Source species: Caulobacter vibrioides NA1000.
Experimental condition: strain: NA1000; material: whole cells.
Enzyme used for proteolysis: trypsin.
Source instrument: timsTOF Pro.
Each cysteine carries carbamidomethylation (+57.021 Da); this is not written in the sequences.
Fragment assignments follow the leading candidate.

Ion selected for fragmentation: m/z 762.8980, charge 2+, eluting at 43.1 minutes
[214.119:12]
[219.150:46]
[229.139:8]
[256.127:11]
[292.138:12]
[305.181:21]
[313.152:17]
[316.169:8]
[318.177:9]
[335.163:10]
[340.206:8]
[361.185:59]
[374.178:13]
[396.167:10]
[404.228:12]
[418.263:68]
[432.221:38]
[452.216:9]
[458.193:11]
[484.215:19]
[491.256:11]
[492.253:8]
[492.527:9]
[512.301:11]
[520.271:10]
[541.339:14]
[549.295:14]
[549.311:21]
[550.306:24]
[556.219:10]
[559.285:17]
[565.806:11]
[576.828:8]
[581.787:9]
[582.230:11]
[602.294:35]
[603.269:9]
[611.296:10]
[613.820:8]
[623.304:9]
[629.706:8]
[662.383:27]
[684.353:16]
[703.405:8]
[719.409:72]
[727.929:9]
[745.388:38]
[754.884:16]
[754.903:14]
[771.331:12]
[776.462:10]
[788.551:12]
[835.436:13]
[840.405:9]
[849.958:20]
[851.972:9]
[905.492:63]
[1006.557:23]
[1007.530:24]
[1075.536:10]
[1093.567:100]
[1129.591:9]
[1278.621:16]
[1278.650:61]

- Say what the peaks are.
  305.181 [y3]; 418.263 [y4]; 549.311 [y5]; 662.383 [y6]; 719.409 [y7]; 905.492 [y8]; 1006.557 [y9]; 1093.567 [y10]; 1278.650 [y12]; 361.185 [b3]; 432.221 [b4]; 602.294 [b6-H2O]; 603.269 [b6-NH3]; 219.150 [a2]; 404.228 [a4]; 214.119 [int(VN)]

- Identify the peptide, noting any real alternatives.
  1. FVNASTWGLMLTGK, probability 99%

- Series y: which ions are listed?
  y3, y4, y5, y6, y7, y8, y9, y10 and y12.

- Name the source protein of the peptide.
  Bifunctional protein PutA (putA, A0A0H3C5Q1), residues 114 to 127.